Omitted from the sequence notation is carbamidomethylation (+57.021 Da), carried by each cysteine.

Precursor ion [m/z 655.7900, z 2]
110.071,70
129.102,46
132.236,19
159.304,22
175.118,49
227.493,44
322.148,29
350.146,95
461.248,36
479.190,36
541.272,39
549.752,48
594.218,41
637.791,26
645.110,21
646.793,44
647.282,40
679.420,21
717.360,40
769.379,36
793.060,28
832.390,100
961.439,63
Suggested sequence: (pyro)-QTHEDQQTGQR
Probability correct: 99%
Modified residues: cyclisation to pyroglutamate on the N-terminus
Chemical formula: C51H79N19O22
Theoretical neutral mass: 1309.5647 Da
Mass error: +0.6 ppm
Matched intensity: 70%
Backbone bonds with an ion: 6 of 10
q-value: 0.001
Neutral mass: 1309.565 Da
Stretches of unproven order: Q1-T2, T8-Q10
Matched peaks:
- immonium H, 110.07
- y1, 175.12
- a3, 322.15
- b3, 350.15
- y4, 461.25
- b4, 479.19
- y9++, 549.75
- b5, 594.22
- precursor-H2O++, 646.79
- precursor-NH3++, 647.28
- y6, 717.36
- y7, 832.39
- y8, 961.44

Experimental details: Material from Bos taurus was analysed. Experimental condition: strain: Holstein; material: rumen epithelium. Peptides were produced with trypsin as the protease. The peptide ions were fragmented by HCD; the mass spectrometer was Q Exactive HF.